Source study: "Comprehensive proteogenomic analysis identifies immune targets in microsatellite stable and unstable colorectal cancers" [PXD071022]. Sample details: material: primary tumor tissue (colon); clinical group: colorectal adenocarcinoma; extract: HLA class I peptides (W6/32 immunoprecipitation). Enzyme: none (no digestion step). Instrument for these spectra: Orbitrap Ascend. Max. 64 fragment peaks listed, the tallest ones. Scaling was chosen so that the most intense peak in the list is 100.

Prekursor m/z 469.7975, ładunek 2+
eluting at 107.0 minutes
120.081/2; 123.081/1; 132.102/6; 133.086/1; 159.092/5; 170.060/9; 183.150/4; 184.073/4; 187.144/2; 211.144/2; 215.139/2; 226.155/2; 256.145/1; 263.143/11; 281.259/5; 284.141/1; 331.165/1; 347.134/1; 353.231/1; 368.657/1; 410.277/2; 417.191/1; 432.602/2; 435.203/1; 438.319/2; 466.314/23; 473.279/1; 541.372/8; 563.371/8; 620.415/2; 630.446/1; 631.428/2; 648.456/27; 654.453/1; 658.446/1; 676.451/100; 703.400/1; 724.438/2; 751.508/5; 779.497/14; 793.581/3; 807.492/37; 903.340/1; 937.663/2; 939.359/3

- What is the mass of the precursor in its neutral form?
  937.580 Da [(m/z − 1.00728) × 2].

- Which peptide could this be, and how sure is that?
  RPVLPLML (0.99)

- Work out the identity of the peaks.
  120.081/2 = n/a; 123.081/1 = n/a; 132.102/6 = y1; 133.086/1 = n/a; 159.092/5 = n/a; 170.060/9 = n/a; 183.150/4 = internal LP-CO; 184.073/4 = n/a; 187.144/2 = n/a; 211.144/2 = internal LP; 215.139/2 = n/a; 226.155/2 = n/a; 256.145/1 = n/a; 263.143/11 = y2; 281.259/5 = n/a; 284.141/1 = n/a; 331.165/1 = n/a; 347.134/1 = n/a; 353.231/1 = b3; 368.657/1 = n/a; 410.277/2 = n/a; 417.191/1 = n/a; 432.602/2 = n/a; 435.203/1 = n/a; 438.319/2 = a4; 466.314/23 = b4; 473.279/1 = y4; 541.372/8 = n/a; 563.371/8 = b5; 620.415/2 = n/a; 630.446/1 = n/a; 631.428/2 = n/a; 648.456/27 = a6; 654.453/1 = n/a; 658.446/1 = b6-H2O; 676.451/100 = b6; 703.400/1 = n/a; 724.438/2 = n/a; 751.508/5 = n/a; 779.497/14 = a7; 793.581/3 = n/a; 807.492/37 = b7; 903.340/1 = n/a; 937.663/2 = n/a; 939.359/3 = n/a

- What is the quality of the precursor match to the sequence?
  That is an error of +2.3 ppm, since the calculated m/z is 469.7964.

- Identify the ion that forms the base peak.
  m/z 676.451 is identified as b6, representing the first 6 residues (RPVLPL), charge 1+.